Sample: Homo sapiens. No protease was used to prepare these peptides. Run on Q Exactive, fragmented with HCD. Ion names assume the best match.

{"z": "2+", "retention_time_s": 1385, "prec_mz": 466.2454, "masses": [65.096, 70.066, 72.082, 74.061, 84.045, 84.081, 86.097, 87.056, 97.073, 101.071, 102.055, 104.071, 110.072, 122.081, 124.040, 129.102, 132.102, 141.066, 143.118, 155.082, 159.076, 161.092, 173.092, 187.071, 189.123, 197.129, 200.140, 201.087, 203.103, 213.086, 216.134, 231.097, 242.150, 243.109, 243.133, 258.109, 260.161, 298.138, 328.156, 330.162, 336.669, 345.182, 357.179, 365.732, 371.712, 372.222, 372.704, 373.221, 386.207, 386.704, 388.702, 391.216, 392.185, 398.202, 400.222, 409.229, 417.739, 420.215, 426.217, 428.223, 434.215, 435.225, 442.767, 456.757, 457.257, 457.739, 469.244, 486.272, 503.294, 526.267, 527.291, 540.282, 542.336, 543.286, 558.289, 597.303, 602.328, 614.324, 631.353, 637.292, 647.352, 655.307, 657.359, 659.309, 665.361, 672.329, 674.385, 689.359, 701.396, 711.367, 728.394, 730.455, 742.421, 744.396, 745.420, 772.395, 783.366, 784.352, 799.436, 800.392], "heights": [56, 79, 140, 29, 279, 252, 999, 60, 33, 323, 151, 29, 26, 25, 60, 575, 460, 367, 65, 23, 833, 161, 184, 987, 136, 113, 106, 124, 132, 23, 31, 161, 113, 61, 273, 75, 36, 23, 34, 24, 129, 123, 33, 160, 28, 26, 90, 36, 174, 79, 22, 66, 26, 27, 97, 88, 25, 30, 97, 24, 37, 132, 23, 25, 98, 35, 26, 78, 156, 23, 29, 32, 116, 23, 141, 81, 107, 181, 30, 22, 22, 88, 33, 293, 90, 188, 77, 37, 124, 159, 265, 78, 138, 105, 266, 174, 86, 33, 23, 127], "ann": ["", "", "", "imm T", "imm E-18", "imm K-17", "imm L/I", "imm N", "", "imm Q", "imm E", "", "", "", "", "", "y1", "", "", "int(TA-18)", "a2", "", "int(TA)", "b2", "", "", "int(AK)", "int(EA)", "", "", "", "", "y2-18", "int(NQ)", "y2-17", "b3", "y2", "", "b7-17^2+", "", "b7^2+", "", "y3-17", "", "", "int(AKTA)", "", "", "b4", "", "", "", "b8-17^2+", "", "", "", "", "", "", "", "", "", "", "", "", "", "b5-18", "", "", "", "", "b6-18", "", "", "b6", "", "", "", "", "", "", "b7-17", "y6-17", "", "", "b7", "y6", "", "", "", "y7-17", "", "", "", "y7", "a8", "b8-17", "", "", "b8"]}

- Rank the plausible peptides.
    GEAKTANQL 99%

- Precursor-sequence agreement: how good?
  A theoretical m/z of 466.2458 puts the error at -0.9 ppm.

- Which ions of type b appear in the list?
  b2, b3, b4, b6, b7 and b8.